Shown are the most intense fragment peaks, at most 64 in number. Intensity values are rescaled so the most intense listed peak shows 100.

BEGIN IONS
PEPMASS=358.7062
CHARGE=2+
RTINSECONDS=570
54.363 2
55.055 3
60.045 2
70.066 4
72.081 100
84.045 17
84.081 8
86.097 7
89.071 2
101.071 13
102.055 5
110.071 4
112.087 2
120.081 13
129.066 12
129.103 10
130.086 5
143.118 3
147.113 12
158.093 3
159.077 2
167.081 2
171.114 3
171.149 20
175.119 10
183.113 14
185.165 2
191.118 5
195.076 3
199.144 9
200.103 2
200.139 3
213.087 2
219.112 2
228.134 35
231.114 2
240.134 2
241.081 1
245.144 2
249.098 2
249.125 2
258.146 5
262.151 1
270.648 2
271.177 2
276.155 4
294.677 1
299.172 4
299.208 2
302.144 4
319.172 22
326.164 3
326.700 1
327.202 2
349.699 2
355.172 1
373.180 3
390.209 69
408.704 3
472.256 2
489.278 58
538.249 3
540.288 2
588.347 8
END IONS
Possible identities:
#1 GAVVAGSR, 0.99
Modified residues: none | Precursor mass error: +0.2 ppm | Bond coverage: 6 of 7 | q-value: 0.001 | Protein: Serine--tRNA ligase, cytoplasmic (SARS1, Q9GMB8) | Organism: Bos taurus | Neutral mass: 715.398 Da | Order not shown by the fragments: G1-A2
Assignments:
60.045,immonium S
72.081,immonium V
101.071,a2
112.087,immonium R-NH3
129.066,b2
143.118,AV-CO internal
158.093,y1-NH3
171.114,AV internal
171.149,VV-CO internal
175.119,y1
199.144,VV internal
200.139,a3
228.134,b3
245.144,y5^2
262.151,y2
294.677,y6^2
299.208,a4
302.144,y3-NH3
319.172,y3
327.202,b4
349.699,p-H2O^2
373.180,y4-NH3
390.209,y4
472.256,y5-NH3
489.278,y5
588.347,y6

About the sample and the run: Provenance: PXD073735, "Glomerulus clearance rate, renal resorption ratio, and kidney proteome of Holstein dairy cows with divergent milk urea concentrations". This one is from Bos taurus. Experimental condition: strain: German Holstein; material: kidney cortex and medulla; medium: total mixed ration, 15% crude protein. enzyme=trypsin. Measured on Q Exactive HF.